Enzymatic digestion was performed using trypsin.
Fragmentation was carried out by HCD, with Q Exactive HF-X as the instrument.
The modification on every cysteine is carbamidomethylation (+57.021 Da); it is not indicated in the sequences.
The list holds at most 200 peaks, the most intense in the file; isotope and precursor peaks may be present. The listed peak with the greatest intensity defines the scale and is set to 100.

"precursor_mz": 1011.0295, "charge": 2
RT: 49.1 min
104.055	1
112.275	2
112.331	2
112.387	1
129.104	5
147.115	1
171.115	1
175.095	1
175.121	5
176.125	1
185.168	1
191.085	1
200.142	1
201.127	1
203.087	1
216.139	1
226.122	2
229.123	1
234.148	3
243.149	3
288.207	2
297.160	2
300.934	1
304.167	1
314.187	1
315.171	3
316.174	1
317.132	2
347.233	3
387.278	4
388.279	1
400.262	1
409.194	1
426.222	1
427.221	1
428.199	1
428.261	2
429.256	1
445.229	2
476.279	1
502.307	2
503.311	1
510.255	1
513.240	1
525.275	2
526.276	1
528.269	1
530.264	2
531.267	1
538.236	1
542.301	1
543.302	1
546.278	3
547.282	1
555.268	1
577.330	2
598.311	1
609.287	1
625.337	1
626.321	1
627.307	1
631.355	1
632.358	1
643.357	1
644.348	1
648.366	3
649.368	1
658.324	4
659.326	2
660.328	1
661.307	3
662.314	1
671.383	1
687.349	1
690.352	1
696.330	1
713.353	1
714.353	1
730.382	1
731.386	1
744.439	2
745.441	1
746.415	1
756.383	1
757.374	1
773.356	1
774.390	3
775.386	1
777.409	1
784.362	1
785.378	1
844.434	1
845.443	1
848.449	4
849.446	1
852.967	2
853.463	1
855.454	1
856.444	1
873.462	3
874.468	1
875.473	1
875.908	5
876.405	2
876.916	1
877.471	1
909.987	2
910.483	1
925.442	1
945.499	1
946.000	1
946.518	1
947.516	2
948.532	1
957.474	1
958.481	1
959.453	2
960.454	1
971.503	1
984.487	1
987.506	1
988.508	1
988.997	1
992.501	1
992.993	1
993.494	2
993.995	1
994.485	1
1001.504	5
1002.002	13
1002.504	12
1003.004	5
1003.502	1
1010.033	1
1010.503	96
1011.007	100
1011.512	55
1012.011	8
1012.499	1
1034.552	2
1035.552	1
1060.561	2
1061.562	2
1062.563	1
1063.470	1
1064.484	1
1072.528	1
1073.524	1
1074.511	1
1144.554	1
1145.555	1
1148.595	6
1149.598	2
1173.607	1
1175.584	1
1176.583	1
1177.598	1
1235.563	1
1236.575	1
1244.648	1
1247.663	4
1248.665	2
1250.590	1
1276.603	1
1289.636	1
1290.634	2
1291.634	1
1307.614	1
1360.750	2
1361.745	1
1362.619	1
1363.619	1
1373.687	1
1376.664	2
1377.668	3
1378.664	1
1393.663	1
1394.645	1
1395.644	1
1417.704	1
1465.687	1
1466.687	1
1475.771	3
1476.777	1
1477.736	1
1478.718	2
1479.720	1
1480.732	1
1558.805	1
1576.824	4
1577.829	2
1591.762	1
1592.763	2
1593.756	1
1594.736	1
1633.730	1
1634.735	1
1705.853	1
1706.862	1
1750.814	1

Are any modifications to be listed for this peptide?
No, there is none to report.

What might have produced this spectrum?
MANKTDLVNSVAEATELSK
Posterior probability: 99%
Could also be: none

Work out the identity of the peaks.
104.055 imm(M); 129.104 y1-H2O; 147.115 y1; 171.115 VA internal; 175.095 a2; 201.127 LS internal; 203.087 b2; 216.139 y2-H2O; 229.123 DL internal; 234.148 y2; 243.149 NK internal; 314.187 ANK internal; 317.132 b3; 347.233 y3; 428.199 b4-NH3; 445.229 b4; 476.279 y4; 528.269 b5-H2O; 546.278 b5; 547.282 b5 isotope; 577.330 y5; 648.366 y6; 649.368 y6 isotope; 661.307 b6; 662.314 b6 isotope; 687.349 b13(2+); 714.353 b14-NH3(2+); 756.383 b7-H2O; 774.390 b7; 777.409 y7; 848.449 y8; 849.446 y8 isotope; 852.967 y16(2+); 853.463 y16(2+) isotope; 855.454 b8-H2O; 873.462 b8; 874.468 b8 isotope; 909.987 y17(2+); 910.483 y17(2+) isotope; 945.499 y18(2+); 946.000 y18(2+) isotope; 947.516 y9; 987.506 b9; 988.508 b9 isotope; 1034.552 y10; 1035.552 y10 isotope; 1148.595 y11; 1149.598 y11 isotope; 1173.607 b11; 1244.648 b12; 1247.663 y12; 1248.665 y12 isotope; 1360.750 y13; 1361.745 y13 isotope; 1373.687 b13; 1475.771 y14; 1476.777 y14 isotope; 1558.805 y15-H2O; 1576.824 y15; 1577.829 y15 isotope

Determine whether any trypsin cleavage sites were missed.
1, namely after K4.

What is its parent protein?
HU family DNA-binding protein (hbs, A0A1D2JWY2, Brochothrix thermosphacta), residues 1 to 19.

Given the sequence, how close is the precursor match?
The error is +14.7 ppm, given a calculated m/z of 1011.0146.

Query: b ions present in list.
b2, b3, b4, b5, b6, b7, b8, b9, b11, b12 and b13.